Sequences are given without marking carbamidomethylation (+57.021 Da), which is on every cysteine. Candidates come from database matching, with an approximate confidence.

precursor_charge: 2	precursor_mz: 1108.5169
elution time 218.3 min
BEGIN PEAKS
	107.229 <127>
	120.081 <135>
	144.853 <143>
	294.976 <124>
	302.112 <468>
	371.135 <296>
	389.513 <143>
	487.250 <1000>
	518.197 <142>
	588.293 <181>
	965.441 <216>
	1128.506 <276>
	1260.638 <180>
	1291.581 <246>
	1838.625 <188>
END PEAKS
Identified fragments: 487.25 = y4+ | 302.11 = b2+ | 371.14 = b3-H2O+ | 1128.51 = y9+ | 1291.58 = y10+ | 965.44 = y8+ | 588.29 = y5+ | 518.20 = b4-H2O+ | 120.08 = imm F
Proposed peptide: DWSFYLLYYTEFTPNEK [0.90]
Precursor mass error: +1.9 ppm | Intensity explained: 77% | Order not fixed by the main ion series: D1-W2, S3-L7, T10-F12, P14-K17

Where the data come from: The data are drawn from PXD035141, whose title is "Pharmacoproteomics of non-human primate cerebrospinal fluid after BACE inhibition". Origin (species): Macaca mulatta. Pharmacoproteomics of rhesus macaque cerebrospinal fluid after a single oral dose of the BACE inhibitor MBI-4 or vehicle, to find in vivo BACE1 substrates. CSF was sampled before dosing and at 12 and 24 h after dosing, with three animals per dose level. Sample conditions: material: cerebrospinal fluid. Digestion: trypsin. Instrument = Q Exactive; fragmentation = HCD.